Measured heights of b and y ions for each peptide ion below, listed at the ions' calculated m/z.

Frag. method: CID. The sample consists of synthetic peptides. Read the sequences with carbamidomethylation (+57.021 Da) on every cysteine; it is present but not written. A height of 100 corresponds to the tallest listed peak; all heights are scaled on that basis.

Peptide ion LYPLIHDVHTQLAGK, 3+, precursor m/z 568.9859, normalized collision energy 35
714.902 | 100 "y13++" / 715.893 | 19 "b12++" / 427.248 | 7 "y8++" / 277.155 | 5 "b2" / 609.833 | 4 "y11++" / 852.461 | 2 "b7" / 666.375 | 2 "y12++" / 853.489 | 2 "y8" /
737.434 | 2 "b6" / 553.291 | 2 "y10++" / 617.362 | 1 "y6" / 796.433 | 1 "y14++" / 544.798 | 1 "b9++" / 600.376 | 1 "b5" / 377.714 | 1 "y7++" / 484.762 | 1 "y9++" /
754.421 | 1 "y7" / 476.269 | 1 "b8++" / 487.292 | 1 "b4" / 516.314 | 1 "y5" / 751.412 | 1 "b13++" / 779.922 | 1 "b14++" / 968.516 | 1 "y9" / 374.207 | 1 "b3" /
951.530 | 1 "b8" / 369.221 | 1 "b6++" / 309.184 | 1 "y6++" / 388.255 | 1 "y4" / 204.134 | 1 "y2" / 1105.575 | 1 "y10" / 659.351 | 1 "b11++" / 595.322 | 1 "b10++" /
275.171 | 1 "y3" / 1088.589 | 1 "b9" / 1218.659 | 1 "y11"

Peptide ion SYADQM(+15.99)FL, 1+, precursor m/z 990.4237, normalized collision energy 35
859.329 | 100 "b7" / 712.261 | 50 "b6" / 740.328 | 36 "y6" / 426.206 | 16 "y3" / 669.291 | 14 "y5" / 554.264 | 12 "y4" / 565.225 | 12 "b5" / 437.167 | 6 "b4" /
903.392 | 2 "y7" / 322.140 | 1 "b3" / 279.170 | 1 "y2"

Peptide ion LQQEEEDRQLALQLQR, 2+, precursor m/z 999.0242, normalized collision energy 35
563.346 | 100 "y9++" / 969.584 | 40 "y8" / 1125.685 | 30 "y9" / 749.902 | 29 "y12++" / 728.441 | 25 "y6" / 620.860 | 24 "y10++" / 1453.728 | 19 "b12" / 685.381 | 19 "y11++" /
841.525 | 17 "y7" / 1340.644 | 17 "b11" / 1822.929 | 17 "b15" / 657.404 | 15 "y5" / 1269.607 | 13 "b10" / 1581.787 | 13 "b13" / 1028.464 | 12 "b8" / 544.320 | 11 "y4" /
1694.871 | 8 "b14" / 1156.523 | 7 "b9" / 872.363 | 7 "b7" / 878.453 | 6 "y14++" / 416.262 | 6 "y3" / 814.424 | 5 "y13++" / 370.208 | 4 "b3" / 942.482 | 4 "y15++" /
1240.712 | 3 "y10" / 670.826 | 3 "b11++" / 727.368 | 2 "b12++" / 757.336 | 2 "b6" / 499.251 | 2 "b4" / 628.294 | 2 "b5" / 303.178 | 2 "y2" / 791.397 | 1 "b13++" /
578.765 | 1 "b9++" / 485.296 | 1 "y8++" / 911.968 | 1 "b15++" / 1369.755 | 1 "y11" / 635.307 | 1 "b10++" / 1498.797 | 1 "y12" / 1755.898 | 1 "y14" / 1627.840 | 1 "y13"

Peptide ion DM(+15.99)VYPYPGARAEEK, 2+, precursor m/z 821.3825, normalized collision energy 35
1117.564 | 100 "y10" / 857.448 | 41 "y8" / 763.869 | 40 "y13++" / 362.138 | 25 "b3" / 640.817 | 20 "y11++" / 1280.627 | 15 "y11" / 263.070 | 14 "b2" / 1366.610 | 11 "b12" /
785.317 | 10 "b6" / 525.201 | 8 "b4" / 559.285 | 7 "y10++" / 1020.511 | 6 "y9" / 690.351 | 5 "y12++" / 1495.652 | 4 "b13" / 632.336 | 4 "y5" / 276.155 | 3 "y2" /
760.395 | 3 "y7" / 1379.695 | 3 "y12" / 622.254 | 2 "b5" / 748.330 | 2 "b13++" / 703.373 | 2 "y6" / 429.227 | 2 "y8++" / 476.235 | 2 "y4" / 1237.567 | 1 "b11" /
1166.530 | 1 "b10" / 939.392 | 1 "b8" / 683.808 | 1 "b12++" / 619.287 | 1 "b11++" / 1010.429 | 1 "b9" / 405.198 | 1 "y3"

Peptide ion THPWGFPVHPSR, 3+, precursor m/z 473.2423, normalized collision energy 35
590.307 | 100 "y10++" / 461.732 | 21 "b8++" / 239.114 | 20 "b2" / 692.384 | 8 "y6" / 359.204 | 7 "y3" / 530.262 | 5 "b9++" / 412.198 | 5 "b7++" / 175.119 | 5 "y1" /
522.246 | 4 "b4" / 346.696 | 4 "y6++" / 496.263 | 3 "y4" / 420.230 | 3 "y7++" / 658.836 | 3 "y11++" / 541.780 | 3 "y9++" / 896.474 | 2 "y8" / 726.336 | 2 "b6" /
248.635 | 2 "y4++" / 839.452 | 2 "y7" / 579.267 | 1 "b5" / 298.169 | 1 "y5++" / 622.304 | 1 "b11++" / 262.151 | 1 "y2" / 595.331 | 1 "y5" / 336.167 | 1 "b3" /
180.106 | 1 "y3++" / 922.457 | 1 "b8" / 290.137 | 1 "b5++" / 363.672 | 1 "b6++"